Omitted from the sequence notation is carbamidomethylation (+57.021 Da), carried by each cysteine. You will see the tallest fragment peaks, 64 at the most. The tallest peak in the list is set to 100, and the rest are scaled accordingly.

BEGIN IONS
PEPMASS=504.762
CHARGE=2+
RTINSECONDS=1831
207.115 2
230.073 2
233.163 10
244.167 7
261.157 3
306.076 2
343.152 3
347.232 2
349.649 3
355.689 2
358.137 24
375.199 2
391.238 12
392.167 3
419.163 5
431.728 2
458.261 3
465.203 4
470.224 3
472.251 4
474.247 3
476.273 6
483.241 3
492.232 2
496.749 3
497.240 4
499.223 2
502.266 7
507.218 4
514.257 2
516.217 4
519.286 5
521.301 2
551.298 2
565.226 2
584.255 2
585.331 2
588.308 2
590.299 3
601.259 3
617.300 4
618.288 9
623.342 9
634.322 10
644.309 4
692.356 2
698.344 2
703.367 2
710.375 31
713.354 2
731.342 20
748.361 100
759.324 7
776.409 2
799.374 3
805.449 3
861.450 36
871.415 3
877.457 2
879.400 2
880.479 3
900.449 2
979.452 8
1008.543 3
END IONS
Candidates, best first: {"FLNDQFPK": 0.99}
Modified residues: none
Theoretical neutral mass: 1007.5076 Da
Share of listed intensity explained: 58%
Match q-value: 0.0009
Order taken from the database: P7-K8
What each peak is: y(6) (748.36); y(7) (861.45); NDQ internal (358.14); y(6)-NH3 (731.34); y(3) (391.24); y(5) (634.32); a(2) (233.16); b(5) (618.29); y(2) (244.17); y(4)-NH3 (502.27); y(4) (519.29); y(5)-NH3 (617.30); b(2) (261.16); b(5)-NH3 (601.26); b(3) (375.20)

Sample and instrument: The sample under study is from Flavobacterium johnsoniae. Protein cleavage by trypsin. Source instrument: timsTOF Pro.